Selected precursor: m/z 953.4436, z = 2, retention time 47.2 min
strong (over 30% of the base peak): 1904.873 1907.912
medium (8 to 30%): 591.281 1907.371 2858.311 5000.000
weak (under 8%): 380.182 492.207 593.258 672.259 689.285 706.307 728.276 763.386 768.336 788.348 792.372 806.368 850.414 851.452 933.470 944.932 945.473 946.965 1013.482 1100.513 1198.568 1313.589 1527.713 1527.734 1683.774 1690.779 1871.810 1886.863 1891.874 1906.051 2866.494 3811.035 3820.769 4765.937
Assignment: TNFETNVSYSSAETIDK, probability 0.90
Modifications: none; Formula: C81H124N20O33; Theoretical neutral mass: 1904.8640 Da; Precursor mass error: +4.6 ppm; Observed mass: 1904.873 Da; Residues whose order the peaks leave open: T1-N2, F3-E4, N6-V7, S11-K17
Assigned peaks: {"492.207": "b4", "591.281": "y11-18^2", "593.258": "b5", "689.285": "b6-18", "763.386": "y7", "788.348": "b7-18", "806.368": "b7", "850.414": "y8", "944.932": "prec-17^2", "1013.482": "y9", "1100.513": "y10", "1690.779": "y15"}

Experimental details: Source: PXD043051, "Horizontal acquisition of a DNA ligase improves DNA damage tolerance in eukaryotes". This sample is of Adineta vaga origin. The sample: material: whole animal soluble protein extract. Proteins were proteolysed with trypsin. The mass spectrometer used for acquisition was timsTOF Pro.